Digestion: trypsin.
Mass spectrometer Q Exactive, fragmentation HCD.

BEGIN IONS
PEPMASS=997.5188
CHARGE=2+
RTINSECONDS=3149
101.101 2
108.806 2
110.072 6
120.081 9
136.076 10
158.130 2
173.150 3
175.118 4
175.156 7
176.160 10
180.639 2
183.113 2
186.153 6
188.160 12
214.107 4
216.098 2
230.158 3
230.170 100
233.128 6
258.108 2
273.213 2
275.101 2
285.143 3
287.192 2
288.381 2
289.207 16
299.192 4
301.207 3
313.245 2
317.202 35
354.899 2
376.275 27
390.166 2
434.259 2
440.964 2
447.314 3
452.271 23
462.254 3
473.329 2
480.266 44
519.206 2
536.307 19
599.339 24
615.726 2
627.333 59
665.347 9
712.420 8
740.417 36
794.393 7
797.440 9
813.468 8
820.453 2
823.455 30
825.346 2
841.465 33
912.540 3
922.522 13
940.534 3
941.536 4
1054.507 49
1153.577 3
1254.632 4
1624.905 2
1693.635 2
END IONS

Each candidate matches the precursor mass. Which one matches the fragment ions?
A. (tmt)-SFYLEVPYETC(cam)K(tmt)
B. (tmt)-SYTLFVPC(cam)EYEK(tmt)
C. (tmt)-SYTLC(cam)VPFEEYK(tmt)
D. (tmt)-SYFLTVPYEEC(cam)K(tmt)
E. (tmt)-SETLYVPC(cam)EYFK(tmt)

D, i.e. (tmt)-SYFLTVPYEEC(cam)K(tmt). b and y ions that find a matching peak: 6 for A, 8 for B, 4 for C, 13 for D and 4 for E.

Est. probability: 0.99
Ions assigned: 376.275 is y1, 536.307 is y2, 665.347 is y3, 794.393 is y4, 1054.507 is y6, 1153.577 is y7, 1254.632 is y8, 317.202 is b1, 480.266 is b2, 627.333 is b3, 740.417 is b4, 841.465 is b5, 940.534 is b6, 462.254 is b2-H2O, 823.455 is b5-H2O, 922.522 is b6-H2O, 289.207 is a1, 452.271 is a2, 599.339 is a3, 712.420 is a4, 813.468 is a5, 912.540 is a6, 390.166 is PYE internal, 519.206 is PYEE internal, 120.081 is immonium F, 136.076 is immonium Y, 230.170 is tag ion, 941.536 is b6 13C